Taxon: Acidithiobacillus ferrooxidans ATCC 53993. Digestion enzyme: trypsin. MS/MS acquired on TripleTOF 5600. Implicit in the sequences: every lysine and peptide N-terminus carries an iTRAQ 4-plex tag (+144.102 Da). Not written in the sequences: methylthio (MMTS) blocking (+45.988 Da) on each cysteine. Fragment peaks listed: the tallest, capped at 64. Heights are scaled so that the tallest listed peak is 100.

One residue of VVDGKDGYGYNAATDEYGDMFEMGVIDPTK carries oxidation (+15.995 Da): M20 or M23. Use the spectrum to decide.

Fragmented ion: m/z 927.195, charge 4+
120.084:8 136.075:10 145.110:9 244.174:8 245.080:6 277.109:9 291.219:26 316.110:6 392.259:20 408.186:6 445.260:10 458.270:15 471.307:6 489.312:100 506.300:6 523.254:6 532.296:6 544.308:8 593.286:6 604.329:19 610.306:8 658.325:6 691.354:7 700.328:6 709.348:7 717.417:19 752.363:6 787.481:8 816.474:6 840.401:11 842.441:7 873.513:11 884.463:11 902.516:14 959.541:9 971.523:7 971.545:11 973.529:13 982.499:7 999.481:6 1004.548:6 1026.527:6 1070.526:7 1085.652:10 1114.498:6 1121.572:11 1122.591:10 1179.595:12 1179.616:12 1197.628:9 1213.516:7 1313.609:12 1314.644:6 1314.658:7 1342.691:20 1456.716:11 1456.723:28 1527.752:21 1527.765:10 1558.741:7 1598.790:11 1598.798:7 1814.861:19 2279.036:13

The modified site is M20, giving VVDGKDGYGYNAATDEYGDM(+15.99)FEMGVIDPTK. The fragment evidence, y8 at 1004.548 and b20^2 at 1213.516, agrees with M20 but not with M23.

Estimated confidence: 85%
Ion assignments:
120.084 imm(F)
136.075 imm(Y)
145.110 whole tag
244.174 b1
291.219 y1
392.259 y2
458.270 b3
471.307 y3-H2O
489.312 y3
604.329 y4
717.417 y5
787.481 b5
816.474 y6
873.513 y7
902.516 b6
959.541 b7
1004.548 y8
1122.591 b8
1179.616 b9
1213.516 b20^2
1342.691 b10
1456.723 b11
1527.765 b12
1598.798 b13
1814.861 b15
2279.036 b19